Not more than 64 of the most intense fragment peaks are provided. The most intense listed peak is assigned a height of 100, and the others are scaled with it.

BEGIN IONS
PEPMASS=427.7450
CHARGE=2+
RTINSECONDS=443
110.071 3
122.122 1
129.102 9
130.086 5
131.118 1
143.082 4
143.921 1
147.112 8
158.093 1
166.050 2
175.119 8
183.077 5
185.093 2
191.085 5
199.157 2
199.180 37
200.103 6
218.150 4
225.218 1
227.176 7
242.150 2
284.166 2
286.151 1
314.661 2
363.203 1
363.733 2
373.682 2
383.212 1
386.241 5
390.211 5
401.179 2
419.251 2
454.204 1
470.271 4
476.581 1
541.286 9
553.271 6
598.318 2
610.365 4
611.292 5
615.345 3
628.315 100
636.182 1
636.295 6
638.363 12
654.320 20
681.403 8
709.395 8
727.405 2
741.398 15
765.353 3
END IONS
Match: IISGTAHR, probability 99%
Modifications: none
Precursor error: -1.8 ppm
Explained intensity: 54%
Cleavages seen: 5 of 7
Source protein: Ribose-phosphate pyrophosphokinase (prs, B2UL20)
Species: Akkermansia muciniphila
Measured neutral mass: 853.475 Da
Residues whose order the peaks leave open: G4-T5, A6-H7
Matched peaks:
110.07  Imm-H
158.09  y1-NH3+
175.12  y1+
199.18  a2+
227.18  b2+
314.66  y6++
383.21  y3+
541.29  y5+
611.29  y6-NH3+
628.32  y6+
741.40  y7+

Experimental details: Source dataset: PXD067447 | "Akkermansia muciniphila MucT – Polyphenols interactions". This one is from Akkermansia muciniphila ATCC BAA-835. Sample details: strain: MucT (ATCC BAA-835); material: cells; medium: basal medium; treatment: vehicle control; time: 12 h. Digested with trypsin. Instrument used: Orbitrap Exploris 480. Fragmentation used: HCD.